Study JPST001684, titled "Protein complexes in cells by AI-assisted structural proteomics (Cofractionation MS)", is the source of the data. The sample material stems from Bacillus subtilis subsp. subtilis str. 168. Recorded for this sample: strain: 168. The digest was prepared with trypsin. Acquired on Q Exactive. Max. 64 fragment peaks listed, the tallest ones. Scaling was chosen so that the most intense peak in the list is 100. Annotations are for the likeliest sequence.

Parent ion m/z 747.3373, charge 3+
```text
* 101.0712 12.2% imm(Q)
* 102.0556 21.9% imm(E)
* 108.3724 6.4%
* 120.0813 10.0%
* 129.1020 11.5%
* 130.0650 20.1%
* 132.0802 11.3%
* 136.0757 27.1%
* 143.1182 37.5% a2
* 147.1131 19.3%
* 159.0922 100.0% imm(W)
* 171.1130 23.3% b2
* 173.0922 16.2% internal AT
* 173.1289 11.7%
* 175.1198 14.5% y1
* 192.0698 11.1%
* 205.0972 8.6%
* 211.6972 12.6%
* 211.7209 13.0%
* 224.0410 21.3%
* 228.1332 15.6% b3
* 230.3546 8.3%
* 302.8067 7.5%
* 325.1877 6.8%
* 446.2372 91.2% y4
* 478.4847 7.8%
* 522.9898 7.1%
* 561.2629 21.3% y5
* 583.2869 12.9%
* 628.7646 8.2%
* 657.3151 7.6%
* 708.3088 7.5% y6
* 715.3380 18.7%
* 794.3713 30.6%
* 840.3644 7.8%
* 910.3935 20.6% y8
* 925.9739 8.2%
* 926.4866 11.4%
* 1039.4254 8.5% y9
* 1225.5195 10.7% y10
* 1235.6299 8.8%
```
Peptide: GLGEMNATQLWETTM(ox)DPSSR
Certainty: 0.90
Precursor error: +0.7 ppm
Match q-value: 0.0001
From protein: DNA gyrase subunit B (gyrB, P05652)
Residues: 575-594
Organism: Bacillus subtilis